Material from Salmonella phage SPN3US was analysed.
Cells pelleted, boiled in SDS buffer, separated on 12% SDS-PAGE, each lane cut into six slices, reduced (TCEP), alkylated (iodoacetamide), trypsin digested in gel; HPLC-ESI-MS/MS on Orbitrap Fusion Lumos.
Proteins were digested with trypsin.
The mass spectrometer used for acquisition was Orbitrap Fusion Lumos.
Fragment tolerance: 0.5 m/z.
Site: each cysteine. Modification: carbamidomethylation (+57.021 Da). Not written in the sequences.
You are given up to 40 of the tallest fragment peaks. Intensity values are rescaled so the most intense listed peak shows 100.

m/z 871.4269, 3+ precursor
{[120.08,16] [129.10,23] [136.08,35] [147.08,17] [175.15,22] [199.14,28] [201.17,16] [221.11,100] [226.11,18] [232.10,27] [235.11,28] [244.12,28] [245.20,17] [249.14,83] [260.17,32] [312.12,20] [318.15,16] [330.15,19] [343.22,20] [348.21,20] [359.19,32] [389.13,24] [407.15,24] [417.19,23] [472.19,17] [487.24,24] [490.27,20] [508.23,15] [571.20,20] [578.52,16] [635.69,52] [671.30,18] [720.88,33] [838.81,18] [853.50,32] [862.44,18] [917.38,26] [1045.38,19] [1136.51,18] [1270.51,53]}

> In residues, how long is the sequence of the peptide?
Peptide length = 23 residues.

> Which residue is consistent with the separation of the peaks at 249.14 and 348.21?
Gap of 99.07 observed, consistent with residue mass 99.07 for valine (V).

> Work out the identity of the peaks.
y1 at 175.15; y3 at 359.19; y4 at 487.24; y8 at 917.38; y9 at 1045.38; y11 at 1270.51; y11 2+ at 635.69; y12 2+ at 671.30; y15 2+ at 838.81; b2 at 249.14; b3 at 348.21; b4 at 508.23; b2-NH3 at 232.10; b3-H2O at 330.15; b4-H2O at 490.27; a2 at 221.11; y2-H2O or y4 2+ at 244.12; imm F at 120.08; imm Y at 136.08

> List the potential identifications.
- TFVCVETVYATAPQQATEEKPSR | 99%